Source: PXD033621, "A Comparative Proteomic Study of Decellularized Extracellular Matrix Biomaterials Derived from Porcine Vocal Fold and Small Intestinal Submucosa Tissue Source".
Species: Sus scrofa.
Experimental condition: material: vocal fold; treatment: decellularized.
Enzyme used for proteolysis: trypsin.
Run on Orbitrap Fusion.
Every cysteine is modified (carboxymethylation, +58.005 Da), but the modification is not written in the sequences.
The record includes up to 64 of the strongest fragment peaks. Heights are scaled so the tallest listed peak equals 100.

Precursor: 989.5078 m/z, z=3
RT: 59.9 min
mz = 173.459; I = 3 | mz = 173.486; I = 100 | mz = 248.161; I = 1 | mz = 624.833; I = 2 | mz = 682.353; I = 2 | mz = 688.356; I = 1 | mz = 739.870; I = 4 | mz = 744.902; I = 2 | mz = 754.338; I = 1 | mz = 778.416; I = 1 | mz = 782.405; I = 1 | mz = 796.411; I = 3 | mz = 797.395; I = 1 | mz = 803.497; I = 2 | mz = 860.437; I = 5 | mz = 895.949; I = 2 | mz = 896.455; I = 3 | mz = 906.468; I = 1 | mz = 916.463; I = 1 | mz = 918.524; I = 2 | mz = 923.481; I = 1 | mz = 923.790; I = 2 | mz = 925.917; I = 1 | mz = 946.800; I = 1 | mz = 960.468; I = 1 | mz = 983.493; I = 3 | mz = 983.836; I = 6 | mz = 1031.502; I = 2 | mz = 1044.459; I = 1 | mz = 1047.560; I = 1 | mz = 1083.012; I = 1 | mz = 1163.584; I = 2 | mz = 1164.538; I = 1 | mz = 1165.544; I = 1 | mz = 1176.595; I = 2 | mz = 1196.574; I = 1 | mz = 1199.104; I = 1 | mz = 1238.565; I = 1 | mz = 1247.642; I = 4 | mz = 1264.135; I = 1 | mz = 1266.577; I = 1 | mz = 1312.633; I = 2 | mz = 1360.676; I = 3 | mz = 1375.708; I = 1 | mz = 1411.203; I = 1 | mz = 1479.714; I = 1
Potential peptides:
- KALQEAHQQTLDDLQAEEDKVNTLTK: 0.99
Elemental formula: C125H208N36O47
Mass error: +0.8 ppm
Matched intensity: 30%
Bonds covered: 15 of 25
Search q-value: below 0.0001
Ion assignments:
mz = 173.459; I = 3; id = ? | mz = 173.486; I = 100; id = ? | mz = 248.161; I = 1; id = y2+ | mz = 624.833; I = 2; id = b11++ | mz = 682.353; I = 2; id = b12++ | mz = 688.356; I = 1; id = y12++ | mz = 739.870; I = 4; id = b13++ | mz = 744.902; I = 2; id = y13++ | mz = 754.338; I = 1; id = ? | mz = 778.416; I = 1; id = b7+ | mz = 782.405; I = 1; id = ? | mz = 796.411; I = 3; id = b14++ | mz = 797.395; I = 1; id = ? | mz = 803.497; I = 2; id = y7+ | mz = 860.437; I = 5; id = b15++ | mz = 895.949; I = 2; id = b16++ | mz = 896.455; I = 3; id = b16++ M+1 | mz = 906.468; I = 1; id = b8+ | mz = 916.463; I = 1; id = y16++ | mz = 918.524; I = 2; id = y8+ | mz = 923.481; I = 1; id = ? | mz = 923.790; I = 2; id = ? | mz = 925.917; I = 1; id = ? | mz = 946.800; I = 1; id = ? | mz = 960.468; I = 1; id = b17++ | mz = 983.493; I = 3; id = precursor-H2O+++ | mz = 983.836; I = 6; id = precursor-NH3+++ | mz = 1031.502; I = 2; id = ? | mz = 1044.459; I = 1; id = ? | mz = 1047.560; I = 1; id = y9+ | mz = 1083.012; I = 1; id = ? | mz = 1163.584; I = 2; id = y20++ | mz = 1164.538; I = 1; id = ? | mz = 1165.544; I = 1; id = ? | mz = 1176.595; I = 2; id = y10+ | mz = 1196.574; I = 1; id = ? | mz = 1199.104; I = 1; id = y21++ | mz = 1238.565; I = 1; id = ? | mz = 1247.642; I = 4; id = y11+ | mz = 1264.135; I = 1; id = ? | mz = 1266.577; I = 1; id = ? | mz = 1312.633; I = 2; id = ? | mz = 1360.676; I = 3; id = ? | mz = 1375.708; I = 1; id = y12+ | mz = 1411.203; I = 1; id = y25-NH3++ | mz = 1479.714; I = 1; id = ?